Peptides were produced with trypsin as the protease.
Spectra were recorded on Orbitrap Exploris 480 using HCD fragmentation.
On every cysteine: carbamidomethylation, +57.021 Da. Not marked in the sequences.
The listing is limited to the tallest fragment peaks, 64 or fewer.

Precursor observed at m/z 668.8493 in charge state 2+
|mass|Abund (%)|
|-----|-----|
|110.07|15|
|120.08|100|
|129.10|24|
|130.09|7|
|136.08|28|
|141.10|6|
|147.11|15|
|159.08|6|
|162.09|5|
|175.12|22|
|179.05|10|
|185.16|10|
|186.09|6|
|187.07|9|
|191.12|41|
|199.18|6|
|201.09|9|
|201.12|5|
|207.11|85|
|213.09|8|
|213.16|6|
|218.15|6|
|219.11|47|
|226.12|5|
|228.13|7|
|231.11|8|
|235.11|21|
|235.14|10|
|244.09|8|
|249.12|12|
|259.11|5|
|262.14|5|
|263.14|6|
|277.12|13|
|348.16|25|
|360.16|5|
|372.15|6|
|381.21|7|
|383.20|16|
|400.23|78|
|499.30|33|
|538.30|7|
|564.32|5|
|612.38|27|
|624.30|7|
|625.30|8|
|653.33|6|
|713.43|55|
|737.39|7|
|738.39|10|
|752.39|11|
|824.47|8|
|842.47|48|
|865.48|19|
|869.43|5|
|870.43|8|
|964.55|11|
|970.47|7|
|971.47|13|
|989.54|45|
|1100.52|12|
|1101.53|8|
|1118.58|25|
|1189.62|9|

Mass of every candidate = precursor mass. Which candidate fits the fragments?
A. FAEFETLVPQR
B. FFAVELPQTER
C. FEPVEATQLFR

Answer: A
Matching b and y ions: 11 for A, 2 for B and 3 for C.

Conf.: 0.99
Labelled peaks: 120.08 (immonium F), 175.12 (y1), 185.16 (LV-CO internal), 191.12 (a2), 201.09 (AE internal), 213.16 (LV internal), 219.11 (b2), 226.12 (PQ internal), 249.12 (EF-CO internal), 259.11 (EF-H2O internal), 277.12 (EF internal), 348.16 (b3), 383.20 (y3-NH3), 400.23 (y3), 499.30 (y4), 612.38 (y5), 713.43 (y6), 824.47 (y7-H2O), 842.47 (y7), 989.54 (y8), 1118.58 (y9), 1189.62 (y10)